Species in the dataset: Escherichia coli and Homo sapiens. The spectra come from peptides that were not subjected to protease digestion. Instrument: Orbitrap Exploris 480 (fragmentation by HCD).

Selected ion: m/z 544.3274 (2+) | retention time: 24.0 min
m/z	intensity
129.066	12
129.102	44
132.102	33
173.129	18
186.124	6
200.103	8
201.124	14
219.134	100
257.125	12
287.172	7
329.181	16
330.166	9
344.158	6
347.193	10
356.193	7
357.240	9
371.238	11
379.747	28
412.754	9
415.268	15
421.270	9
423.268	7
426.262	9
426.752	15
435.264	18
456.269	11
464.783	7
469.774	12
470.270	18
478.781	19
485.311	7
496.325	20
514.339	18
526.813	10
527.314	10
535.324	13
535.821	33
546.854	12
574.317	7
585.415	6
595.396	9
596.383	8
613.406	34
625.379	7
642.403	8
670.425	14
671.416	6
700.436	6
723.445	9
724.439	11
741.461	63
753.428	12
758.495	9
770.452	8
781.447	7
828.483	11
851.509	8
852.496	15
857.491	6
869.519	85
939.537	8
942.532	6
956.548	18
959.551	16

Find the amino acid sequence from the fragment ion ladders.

For the precursor at m/z 544.3274 in charge state 2+, the neutral mass is 1086.640 Da.

y series, read from the C-terminus, beginning at water plus a proton (19.018):
y1 132.102: +113.084 = L/I
y2 219.134: +87.032 = S
y3 347.193: +128.059 = Q
y 574.317: +227.124 = a gap that could be A + R, or L/I + N, or Q + V
y 959.551: +385.234 = residues not identified by this step
From the final y ion to the full peptide (MH+): 128.10 = K

We read the b series from the N-terminus, starting from a proton (1.007):
b2 186.124: +185.117 = a gap that could be G + K
b3 287.172: +101.048 = T
b4 415.268: +128.096 = K
b5 514.339: +99.071 = V
b6 613.406: +99.067 = V
b7 670.425: +57.019 = G
b8 741.461: +71.036 = A
b9 869.519: +128.058 = Q
b10 956.548: +87.029 = S
Delta (MH+ - H2O - last b): 113.09 = L/I

Given the precursor mass, the b ion at 186.124 and the y ion at 959.551 break bonds that are 57.02 apart: G

The sequence assigned to this spectrum is KGTKVVGAQSL, and its computed mass is 1086.640 Da. The steps do not tell L from I, so the letters chosen there are not shown by the ladders.

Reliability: 99%
Fragment assignments:
ion	m/z
y2	219.134
b9	869.519
b8	741.461
b6	613.406
y1	132.102
p-NH3^2	535.821
b5-H2O	496.325
b10^2	478.781
b5	514.339
b10	956.548
b9^2	435.264
b10-NH3^2	470.270
y3-H2O	329.181
y10	959.551
b4	415.268
b9-NH3	852.496
b9-NH3^2	426.752
y2-H2O	201.124
b7	670.425
p-H2O^2	535.324
b10-H2O^2	469.774
int(GA)	129.066
int(GAQ)	257.125
b8-NH3	724.439
b8^2	371.238
y3	347.193
b9-H2O^2	426.262
b8-H2O	723.445
y3-NH3	330.166
b6-H2O	595.396
b10-NH3	939.537
int(AQ)	200.103
b9-H2O	851.509
b6-NH3	596.383
int(VGAQ)	356.193
b3	287.172
y6	574.317
y10-NH3	942.532
b2	186.124
int(GAQS)	344.158